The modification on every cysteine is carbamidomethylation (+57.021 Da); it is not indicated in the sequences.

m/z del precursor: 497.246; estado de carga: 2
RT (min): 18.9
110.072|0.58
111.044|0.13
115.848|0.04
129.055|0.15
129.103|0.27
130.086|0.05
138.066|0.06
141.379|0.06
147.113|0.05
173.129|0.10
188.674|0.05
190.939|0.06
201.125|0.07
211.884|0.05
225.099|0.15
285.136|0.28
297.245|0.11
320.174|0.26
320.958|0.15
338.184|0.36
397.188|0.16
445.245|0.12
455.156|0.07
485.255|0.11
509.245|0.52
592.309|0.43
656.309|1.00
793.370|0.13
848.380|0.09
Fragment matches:
110.072	imm H
129.103	y1-H2O
130.086	y1-NH3
147.113	y1
173.129	a2
201.125	b2
225.099	SH internal
285.136	HF internal
320.174	b3-H2O
338.184	b3
397.188	y6++
445.245	y4-CH4SO
485.255	b4
509.245	y4
592.309	y5-CH4SO
656.309	y5
793.370	y6
Peptide call: LSHFSM[Oxidation]QK
Estimated confidence: 98%
Modified residues: oxidation on M6
Formula: C43H68N12O13S
Monoisotopic mass: 992.4750 Da
Intensity explained: 82%
Residues whose order the peaks leave open: L1-S2, S5-Q7

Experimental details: This sample is of Homo sapiens origin. The protease used was trypsin. Fragmentation technique: HCD.